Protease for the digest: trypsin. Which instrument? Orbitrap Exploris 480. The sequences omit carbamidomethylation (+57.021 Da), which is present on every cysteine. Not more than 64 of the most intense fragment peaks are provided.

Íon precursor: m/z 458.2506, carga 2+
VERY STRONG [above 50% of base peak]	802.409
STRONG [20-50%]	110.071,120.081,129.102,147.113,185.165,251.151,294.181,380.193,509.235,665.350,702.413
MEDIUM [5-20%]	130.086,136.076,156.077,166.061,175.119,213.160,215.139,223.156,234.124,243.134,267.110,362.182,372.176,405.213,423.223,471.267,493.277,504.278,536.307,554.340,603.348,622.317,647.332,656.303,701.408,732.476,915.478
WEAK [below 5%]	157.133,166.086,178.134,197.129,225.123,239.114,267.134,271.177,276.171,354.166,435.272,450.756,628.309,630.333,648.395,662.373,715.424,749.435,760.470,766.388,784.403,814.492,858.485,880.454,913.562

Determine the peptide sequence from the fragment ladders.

Precursor m/z 458.2506 at 2+ works out to 914.487 Da neutral mass.

y ions in order from the C-terminus, measured from water plus a proton (19.018):
y1 147.113: +128.095 = K
y2 294.181: +147.068 = F
y3 423.223: +129.042 = E
y4 536.307: +113.084 = L/I
y5 665.350: +129.043 = E
y6 802.409: +137.059 = H
Between the last y ion and the whole peptide (MH+): 113.08 = L/I

For the b series, read from the N-terminus and start from a proton (1.007):
b2 251.151: +250.144 = a gap that could be H + L/I
b3 380.193: +129.042 = E
b4 493.277: +113.084 = L/I
b5 622.317: +129.040 = E
Gap from the last b ion to MH+ - H2O: 275.17 = a gap that could be F + K

Spectrum assigned to LHELEFK (calc. 914.486 Da). The masses do not tell L from I, so that choice is not read from the ladders.

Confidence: high
Fragment assignments:
147.113 → y1
294.181 → y2
423.223 → y3
536.307 → y4
665.350 → y5
802.409 → y6
251.151 → b2
380.193 → b3
493.277 → b4
622.317 → b5
129.102 → y1-18
130.086 → y1-17
276.171 → y2-18
405.213 → y3-18
784.403 → y6-18
362.182 → b3-18
223.156 → a2
215.139 → internal EL-28
225.123 → internal EL-18
239.114 → internal HE-28
243.134 → internal EL
267.110 → internal HE
354.166 → internal ELE-18
372.176 → internal ELE
509.235 → internal HELE
110.071 → H immonium
120.081 → F immonium